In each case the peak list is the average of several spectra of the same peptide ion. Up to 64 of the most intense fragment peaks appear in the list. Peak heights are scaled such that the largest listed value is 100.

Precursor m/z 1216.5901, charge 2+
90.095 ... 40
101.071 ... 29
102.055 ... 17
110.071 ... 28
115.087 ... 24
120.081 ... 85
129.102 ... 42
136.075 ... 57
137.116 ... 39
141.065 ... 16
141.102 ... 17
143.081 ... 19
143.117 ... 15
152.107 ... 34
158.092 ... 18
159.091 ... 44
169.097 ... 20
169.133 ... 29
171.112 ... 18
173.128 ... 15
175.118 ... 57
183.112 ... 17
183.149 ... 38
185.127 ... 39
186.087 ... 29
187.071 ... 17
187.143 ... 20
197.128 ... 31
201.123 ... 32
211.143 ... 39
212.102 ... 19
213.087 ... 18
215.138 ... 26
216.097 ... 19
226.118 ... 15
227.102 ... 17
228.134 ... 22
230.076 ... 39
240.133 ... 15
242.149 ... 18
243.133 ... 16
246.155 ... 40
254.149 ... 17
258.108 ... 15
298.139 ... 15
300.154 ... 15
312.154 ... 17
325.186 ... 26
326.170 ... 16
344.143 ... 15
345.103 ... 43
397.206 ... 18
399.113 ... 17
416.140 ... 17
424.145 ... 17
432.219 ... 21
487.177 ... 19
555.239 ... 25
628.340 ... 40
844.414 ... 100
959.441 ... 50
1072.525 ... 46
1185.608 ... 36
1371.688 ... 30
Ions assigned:
mz,ion
175.118,y1
246.155,y2
432.219,y4
628.340,y5
844.414,y7
959.441,y8
1072.525,y9
1185.608,y10
1371.688,y11
143.081,b2
487.177,b5
158.092,y1-NH3
115.087,a2
258.108,int(GEA)
344.143,int(DDL)
345.103,int(NDD)
416.140,int(ANDD)
102.055,imm E
120.081,imm F
159.091,imm W
Likeliest peptide: AANDDLLNSFWLLDSEK[Crotonyl]GEAR
ID confidence: 99%
Chemical formula: C107H162N28O37
Calculated mass: 2431.1656 Da
Explained intensity: 41%
Protein match: Autonomous glycyl radical cofactor (grcA, P68066)
Protein's organism: Escherichia coli
Order not shown by the fragments: N3-D5, L6-F10, S15-E16, G18-E19

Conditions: The sample was sourced from Escherichia coli. Ions fragmented via HCD.